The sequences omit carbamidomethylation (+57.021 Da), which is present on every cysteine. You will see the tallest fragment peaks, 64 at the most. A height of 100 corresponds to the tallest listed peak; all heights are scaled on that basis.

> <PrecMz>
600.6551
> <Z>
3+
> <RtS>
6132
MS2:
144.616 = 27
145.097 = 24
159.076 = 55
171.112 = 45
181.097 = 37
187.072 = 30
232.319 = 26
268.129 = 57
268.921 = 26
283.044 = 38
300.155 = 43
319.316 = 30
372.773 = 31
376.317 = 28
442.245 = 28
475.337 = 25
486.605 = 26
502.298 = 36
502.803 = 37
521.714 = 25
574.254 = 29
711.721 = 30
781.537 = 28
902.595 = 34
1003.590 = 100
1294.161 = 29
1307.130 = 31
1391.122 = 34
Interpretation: DAIPTSPDPTLEFLRK [tentative]
Observed mass: 1798.943 Da
Explained peaks: 159.076: a2, 187.072: b2, 300.155: b3, 502.298: y8 2+, 502.803: y8 2+ isotope, 1003.590: y8

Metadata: Sample: Sparus aurata. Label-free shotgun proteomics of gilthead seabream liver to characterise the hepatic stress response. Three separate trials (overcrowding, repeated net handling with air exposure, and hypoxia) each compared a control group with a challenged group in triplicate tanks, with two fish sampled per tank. Sample details: material: liver; trial: overcrowding; time: 54 days. Enzyme used for proteolysis: trypsin. Measurements were performed with Q Exactive as the instrument.